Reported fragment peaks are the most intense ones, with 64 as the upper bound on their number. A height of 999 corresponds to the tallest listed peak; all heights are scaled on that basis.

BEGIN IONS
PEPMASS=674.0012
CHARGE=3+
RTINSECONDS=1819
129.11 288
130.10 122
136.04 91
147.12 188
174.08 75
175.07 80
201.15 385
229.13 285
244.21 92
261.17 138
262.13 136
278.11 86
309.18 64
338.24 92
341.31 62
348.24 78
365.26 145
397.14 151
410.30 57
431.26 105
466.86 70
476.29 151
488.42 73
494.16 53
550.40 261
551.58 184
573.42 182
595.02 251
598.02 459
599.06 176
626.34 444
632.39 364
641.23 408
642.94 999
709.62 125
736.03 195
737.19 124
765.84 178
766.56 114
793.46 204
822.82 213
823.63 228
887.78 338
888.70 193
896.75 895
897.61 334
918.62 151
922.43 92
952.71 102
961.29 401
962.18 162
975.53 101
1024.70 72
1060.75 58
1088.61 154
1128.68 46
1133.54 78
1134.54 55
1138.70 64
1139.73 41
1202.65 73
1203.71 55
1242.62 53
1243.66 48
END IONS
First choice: VEFNIRKPNEGADGQW(diox)K (90%)
PTMs: dioxidation on W16
Chemical formula: C88H134N26O29
Monoisotopic mass: 2018.9810 Da
Mass error: +0.4 ppm
Explained intensity: 55%
Bond coverage: 12 of 16
Source protein: SERPINE1 mRNA-binding protein 1 (SERBP1, Q8NC51)
Protein positions: 304-320
Species: Homo sapiens
Stretches of unproven order: R6-K7, P8-N9, A12-D13, G14-Q15
Peak assignments:
| m/z | ion |
|---|---|
| 129.11 | y1-H2O |
| 147.12 | y1 |
| 201.15 | a2 |
| 229.13 | b2 |
| 365.26 | y2 |
| 397.14 | y7++ |
| 476.29 | y3-NH3 |
| 550.40 | y4 |
| 598.02 | y15+++ |
| 641.23 | y16+++ |
| 642.94 | b11++ |
| 709.62 | y12++ |
| 736.03 | b13++ |
| 765.84 | y13++ |
| 793.46 | y7 |
| 822.82 | y14++ |
| 887.78 | b7 or y15-H2O++ |
| 896.75 | y15++ |
| 922.43 | y8 |
| 961.29 | y16++ |
| 1133.54 | y10 |
| 1134.54 | y10 M+1 |

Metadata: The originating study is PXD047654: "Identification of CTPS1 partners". Sample source (organism): Homo sapiens. Experimental condition: strain: HEK293T; material: cells; extract: GFP-Trap immunoprecipitate, on-bead tryptic digest. Protease: trypsin. These are HCD spectra acquired on Orbitrap Fusion. Fragment masses are of low resolution, good to about 0.5 m/z.